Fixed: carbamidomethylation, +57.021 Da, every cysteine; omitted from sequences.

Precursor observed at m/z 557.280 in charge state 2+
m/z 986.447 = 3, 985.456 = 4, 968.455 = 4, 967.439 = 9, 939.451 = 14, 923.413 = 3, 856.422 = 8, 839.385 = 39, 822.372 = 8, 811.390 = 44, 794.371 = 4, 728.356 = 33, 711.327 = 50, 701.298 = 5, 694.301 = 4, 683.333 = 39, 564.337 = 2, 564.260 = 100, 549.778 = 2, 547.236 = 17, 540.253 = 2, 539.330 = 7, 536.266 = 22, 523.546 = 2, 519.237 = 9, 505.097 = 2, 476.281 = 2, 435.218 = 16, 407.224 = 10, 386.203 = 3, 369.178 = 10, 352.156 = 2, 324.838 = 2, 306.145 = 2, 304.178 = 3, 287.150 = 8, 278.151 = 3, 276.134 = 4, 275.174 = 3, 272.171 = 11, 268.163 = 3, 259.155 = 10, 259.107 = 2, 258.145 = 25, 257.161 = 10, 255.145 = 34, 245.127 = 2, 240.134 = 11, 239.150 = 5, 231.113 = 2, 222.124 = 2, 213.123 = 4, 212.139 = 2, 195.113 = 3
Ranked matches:
#1 RFMEFQQK - very high
Mods: none; Formula: C50H76N14O13S; Intensity explained: 68%; Cleavages seen: 6 of 7; From protein: Uncharacterized protein (LMXM_31_0350, E9B2F6); Species: Leishmania mexicana; Observed mass: 1112.545 Da; Order not shown by the fragments: R1-F2
Assigned peaks:
  257.161 y(2)-H2O
  258.145 y(2)-NH3
  275.174 y(2)
  276.134 FQ internal
  287.150 b(2)-NH3
  304.178 b(2)
  386.203 y(3)-NH3
  407.224 a(3)
  435.218 b(3)
  536.266 a(4)
  547.236 b(4)-NH3
  564.260 b(4)
  683.333 a(5)
  694.301 b(5)-NH3
  711.327 b(5)
  811.390 a(6)
  822.372 b(6)-NH3
  839.385 b(6)
  939.451 y(7)-H2O
  967.439 b(7)

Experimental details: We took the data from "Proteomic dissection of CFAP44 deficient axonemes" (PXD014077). This one is from Leishmania mexicana MHOM/GT/2001/U1103. Experimental condition: strain: MHOM/GT/2001/U1103 Cas9 T7; material: flagellar skeletons (axonemes) of promastigotes; genotype: parental (Cas9 T7); extract: detergent- and salt-insoluble flagellar skeleton fraction. Digestion protease: trypsin. Mass spectrometer: Q Exactive. Fragmentation method: HCD.